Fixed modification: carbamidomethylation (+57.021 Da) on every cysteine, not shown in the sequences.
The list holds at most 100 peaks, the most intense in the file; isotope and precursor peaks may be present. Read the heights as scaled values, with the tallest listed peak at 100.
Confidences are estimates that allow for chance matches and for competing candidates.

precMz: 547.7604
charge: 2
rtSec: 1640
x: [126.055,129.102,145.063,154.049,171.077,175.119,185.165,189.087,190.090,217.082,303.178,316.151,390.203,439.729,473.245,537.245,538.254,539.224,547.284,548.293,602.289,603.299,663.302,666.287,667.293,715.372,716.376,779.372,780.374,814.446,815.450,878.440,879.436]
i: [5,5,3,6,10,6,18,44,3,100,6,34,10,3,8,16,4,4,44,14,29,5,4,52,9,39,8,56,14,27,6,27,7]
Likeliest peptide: SEVIEM(+15.99)SGAR [0.99]
Modified residues: oxidation on M6
Monoisotopic mass: 1093.5074 Da
Mass error: -1.0 ppm
Intensity explained: 79%
Bond coverage: 6 of 9
From protein: Ig-like domain-containing protein (RvY_01489-1, A0A1D1UK11)
Residues the ladder does not order: S1-E2, M6-S7, G8-A9
Marked peaks:
- b2, 217.082
- y7, 779.372
- y6, 666.287
- a2, 189.087
- y7-64, 715.372
- b3, 316.151
- y6-64, 602.289
- y8-64, 814.446
- y8, 878.440
- y5, 537.245
- y7 M+1, 780.374
- y6 M+1, 667.293
- y5-64, 473.245
- y7-64 M+1, 716.376
- y8 M+1, 879.436
- y3, 303.178
- y8-64 M+1, 815.450
- y1, 175.119
- a2 M+1, 190.090
- internal-SG, 145.063

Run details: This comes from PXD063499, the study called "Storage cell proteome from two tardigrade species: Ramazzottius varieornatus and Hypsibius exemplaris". Species in the dataset: Ramazzottius varieornatus and Hypsibius exemplaris. Sample conditions: material: storage cells; treatment: starved 48 h. For digestion, trypsin was used. The measurements used Orbitrap Exploris 480 as the mass spectrometer and HCD for fragmentation.